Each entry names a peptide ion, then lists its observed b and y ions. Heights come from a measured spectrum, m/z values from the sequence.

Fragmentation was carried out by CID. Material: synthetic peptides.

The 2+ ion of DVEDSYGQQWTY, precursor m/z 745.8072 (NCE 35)
215.103 3 b2
283.129 34 y2
344.145 17 b3
459.172 21 b4
469.208 37 y3
546.204 76 b5
597.267 58 y4
709.268 88 b6
725.325 17 y5
766.289 14 b7
782.347 100 y6
894.348 51 b8
945.410 62 y7
1022.406 45 b9
1032.442 26 y8
1147.469 24 y9
1208.485 57 b10
1276.512 2 y10
1309.533 39 b11

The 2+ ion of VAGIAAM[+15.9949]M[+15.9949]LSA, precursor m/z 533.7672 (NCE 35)
171.113 4 b2
177.087 33 y2
228.134 9 b3
290.171 9 y3
341.218 18 b4
412.255 90 b5
437.206 30 y4
483.293 76 b6
584.242 65 y5
630.328 25 b7
655.279 37 y6
726.316 33 y7
777.363 26 b8
839.400 13 y8
890.447 100 b9
896.422 3 y9
967.459 7 y10
977.479 12 b10

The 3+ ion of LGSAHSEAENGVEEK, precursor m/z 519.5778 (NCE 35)
147.113 1 y1
171.113 5 b2
203.103 1 y3++
233.624 1 b5++
252.637 1 y4++
258.145 6 b3
276.155 8 y2
277.140 2 b6++
281.148 1 y5++
329.182 4 b4
338.169 11 y6++
341.661 6 b7++
377.180 5 b8++
402.690 3 y7++
405.198 18 y3
438.209 6 y8++
441.701 27 b9++
466.241 9 b5
498.723 20 b10++
502.730 16 y9++
504.266 23 y4
527.233 6 b11++
546.246 3 y10++
553.273 2 b6
561.288 33 y5
576.768 9 b12++
614.776 6 y11++
641.289 14 b13++
650.294 4 y12++
675.331 40 y6
682.315 7 b7
693.810 73 y13++
705.810 8 b14++
722.321 100 y14++
753.353 9 b8
804.373 7 y7
875.411 6 y8
882.395 13 b9
996.438 1 b10
1004.453 1 y9
1053.460 1 b11
1091.485 1 y10
1152.528 1 b12
1281.571 1 b13